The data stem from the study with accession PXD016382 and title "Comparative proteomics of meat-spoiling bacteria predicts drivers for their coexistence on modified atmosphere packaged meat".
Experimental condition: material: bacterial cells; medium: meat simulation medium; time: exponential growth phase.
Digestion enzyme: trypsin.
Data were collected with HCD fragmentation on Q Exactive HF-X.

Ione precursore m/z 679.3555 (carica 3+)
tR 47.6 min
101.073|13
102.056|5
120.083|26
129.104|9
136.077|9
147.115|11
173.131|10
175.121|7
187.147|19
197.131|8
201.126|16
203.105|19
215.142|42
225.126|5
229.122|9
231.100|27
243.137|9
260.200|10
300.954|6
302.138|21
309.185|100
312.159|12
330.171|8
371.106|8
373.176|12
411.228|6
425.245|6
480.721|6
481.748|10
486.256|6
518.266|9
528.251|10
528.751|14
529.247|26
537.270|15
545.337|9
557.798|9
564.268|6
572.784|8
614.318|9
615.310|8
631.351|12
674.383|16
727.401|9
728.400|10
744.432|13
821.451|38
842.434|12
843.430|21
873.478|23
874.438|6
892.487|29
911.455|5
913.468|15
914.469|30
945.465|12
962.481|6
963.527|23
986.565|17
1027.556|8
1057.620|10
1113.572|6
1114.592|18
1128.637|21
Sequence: LTEDKAESAQAAFEDAVIK
Assignment confidence: very high
PTMs: none | Elemental formula: C88H142N22O33 | Calculated mass: 2035.0110 Da | Protein: Trigger factor (tig, A0AB35FYB7) | Order not shown by the fragments: L1-T2, E3-A9, D15-V17
What each peak is:
101.073|13 Q immonium
102.056|5 E immonium
120.083|26 F immonium
129.104|9 y1-H2O
136.077|9 unassigned
147.115|11 y1
173.131|10 unassigned
175.121|7 unassigned
187.147|19 a2
197.131|8 b2-H2O
201.126|16 unassigned
203.105|19 unassigned
215.142|42 b2
225.126|5 unassigned
229.122|9 unassigned
231.100|27 unassigned
243.137|9 unassigned
260.200|10 y2
300.954|6 unassigned
302.138|21 unassigned
309.185|100 unassigned
312.159|12 unassigned
330.171|8 unassigned
371.106|8 unassigned
373.176|12 unassigned
411.228|6 y7(2+)
425.245|6 unassigned
480.721|6 unassigned
481.748|10 unassigned
486.256|6 unassigned
518.266|9 unassigned
528.251|10 unassigned
528.751|14 b10-NH3(2+)
529.247|26 unassigned
537.270|15 b10(2+)
545.337|9 y5
557.798|9 unassigned
564.268|6 b11-NH3(2+)
572.784|8 b11(2+)
614.318|9 unassigned
615.310|8 unassigned
631.351|12 unassigned
674.383|16 y6
727.401|9 unassigned
728.400|10 unassigned
744.432|13 unassigned
821.451|38 y7
842.434|12 unassigned
843.430|21 unassigned
873.478|23 unassigned
874.438|6 unassigned
892.487|29 y8
911.455|5 y17(2+)
913.468|15 unassigned
914.469|30 unassigned
945.465|12 b9
962.481|6 unassigned
963.527|23 y9
986.565|17 unassigned
1027.556|8 unassigned
1057.620|10 unassigned
1113.572|6 unassigned
1114.592|18 unassigned
1128.637|21 unassigned
Probable second peptide in the scan: TEAALELIQQDK/2 at m/z 679.87, with b2 231.100, b3 302.138, b4 373.176, y4 518.266, b6 615.310, y5 631.351, y6 744.432, y7 873.478, y8 986.565, y10 1128.637